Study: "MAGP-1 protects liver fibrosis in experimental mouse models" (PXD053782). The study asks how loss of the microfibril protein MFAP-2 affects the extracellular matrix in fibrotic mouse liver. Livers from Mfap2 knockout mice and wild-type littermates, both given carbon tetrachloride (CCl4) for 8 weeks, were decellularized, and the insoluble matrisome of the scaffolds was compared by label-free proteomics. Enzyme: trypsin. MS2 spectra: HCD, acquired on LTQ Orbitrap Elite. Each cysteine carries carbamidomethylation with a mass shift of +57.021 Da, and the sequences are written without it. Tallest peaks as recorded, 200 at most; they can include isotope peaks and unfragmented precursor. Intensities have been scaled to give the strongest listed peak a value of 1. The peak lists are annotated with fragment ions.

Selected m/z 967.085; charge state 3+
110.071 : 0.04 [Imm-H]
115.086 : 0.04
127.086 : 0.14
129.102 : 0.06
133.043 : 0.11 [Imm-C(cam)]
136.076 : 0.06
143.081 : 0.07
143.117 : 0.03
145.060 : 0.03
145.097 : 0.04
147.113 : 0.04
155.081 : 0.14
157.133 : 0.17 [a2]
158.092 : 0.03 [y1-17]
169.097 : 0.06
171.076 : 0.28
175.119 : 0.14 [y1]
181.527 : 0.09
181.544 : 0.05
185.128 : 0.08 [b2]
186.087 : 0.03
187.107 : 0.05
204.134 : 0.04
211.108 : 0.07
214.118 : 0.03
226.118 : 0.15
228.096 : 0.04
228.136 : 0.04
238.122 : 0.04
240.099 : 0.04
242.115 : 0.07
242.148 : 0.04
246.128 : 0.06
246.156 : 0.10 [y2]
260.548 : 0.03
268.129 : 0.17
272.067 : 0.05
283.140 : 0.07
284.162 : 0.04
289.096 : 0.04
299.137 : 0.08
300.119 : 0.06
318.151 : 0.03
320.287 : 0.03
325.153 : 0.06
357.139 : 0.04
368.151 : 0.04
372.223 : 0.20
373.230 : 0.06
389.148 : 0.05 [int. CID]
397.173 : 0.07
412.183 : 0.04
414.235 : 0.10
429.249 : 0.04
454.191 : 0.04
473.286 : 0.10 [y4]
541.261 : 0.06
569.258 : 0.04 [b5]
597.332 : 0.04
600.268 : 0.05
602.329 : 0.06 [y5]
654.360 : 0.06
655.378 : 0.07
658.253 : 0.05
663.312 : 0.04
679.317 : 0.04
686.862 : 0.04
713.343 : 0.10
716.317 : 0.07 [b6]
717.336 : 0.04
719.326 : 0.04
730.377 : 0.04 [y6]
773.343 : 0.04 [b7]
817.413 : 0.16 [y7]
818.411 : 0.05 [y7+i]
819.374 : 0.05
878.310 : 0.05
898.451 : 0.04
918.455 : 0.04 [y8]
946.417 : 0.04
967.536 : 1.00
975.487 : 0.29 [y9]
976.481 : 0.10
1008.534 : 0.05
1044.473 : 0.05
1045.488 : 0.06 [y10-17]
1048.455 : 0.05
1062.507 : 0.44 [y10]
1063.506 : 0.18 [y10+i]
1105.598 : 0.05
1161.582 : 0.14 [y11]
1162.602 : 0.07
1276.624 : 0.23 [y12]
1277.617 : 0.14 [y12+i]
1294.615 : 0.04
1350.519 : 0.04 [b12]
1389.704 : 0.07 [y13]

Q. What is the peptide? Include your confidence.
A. AISCHFGSSDCQCIDVSGTSQENIAR (almost certain, 99%)